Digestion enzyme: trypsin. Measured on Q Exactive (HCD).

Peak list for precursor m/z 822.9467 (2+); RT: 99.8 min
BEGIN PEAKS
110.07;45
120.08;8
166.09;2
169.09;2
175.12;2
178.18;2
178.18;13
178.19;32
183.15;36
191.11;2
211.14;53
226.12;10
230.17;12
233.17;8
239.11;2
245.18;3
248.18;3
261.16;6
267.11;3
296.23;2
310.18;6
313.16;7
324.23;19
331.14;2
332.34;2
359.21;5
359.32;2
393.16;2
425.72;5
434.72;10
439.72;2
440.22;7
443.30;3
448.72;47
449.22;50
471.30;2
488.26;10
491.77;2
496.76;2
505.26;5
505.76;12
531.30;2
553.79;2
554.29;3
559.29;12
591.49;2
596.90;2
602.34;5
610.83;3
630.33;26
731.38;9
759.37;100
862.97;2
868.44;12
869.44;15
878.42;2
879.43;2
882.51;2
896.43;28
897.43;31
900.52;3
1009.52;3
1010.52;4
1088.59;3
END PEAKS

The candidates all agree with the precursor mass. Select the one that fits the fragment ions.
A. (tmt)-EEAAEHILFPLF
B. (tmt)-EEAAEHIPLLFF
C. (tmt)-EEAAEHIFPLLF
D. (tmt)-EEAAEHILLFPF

It is B, (tmt)-EEAAEHIPLLFF. Per candidate, the matched b and y ions number 10 for A, 12 for B, 10 for C and 10 for D.

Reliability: very strong
Fragment matches:
- y(1)+, 166.09
- y(2)+, 313.16
- b(1)+, 359.21
- b(2)+, 488.26
- b(3)+, 559.29
- b(4)+, 630.33
- b(5)+, 759.37
- b(6)+, 896.43
- b(6)++, 448.72
- b(7)+, 1009.52
- b(7)++, 505.26
- b(8)++, 553.79
- b(6)-H2O+, 878.42
- b(6)-H2O++, 439.72
- a(3)+, 531.30
- a(4)+, 602.34
- a(5)+, 731.38
- a(6)+, 868.44
- int IP-CO, 183.15
- int IP, 211.14
- int LF-CO, 233.17
- int EH-CO, 239.11
- int LF, 261.16
- int EH, 267.11
- int IPL, 324.23
- int PLLF, 471.30
- imm(H), 110.07
- imm(F), 120.08
- cleaved tag, 230.17
- b(6)++ isotope, 449.22
- b(8)++ isotope, 554.29
- b(6)-H2O+ isotope, 879.43
- b(6)+ isotope, 897.43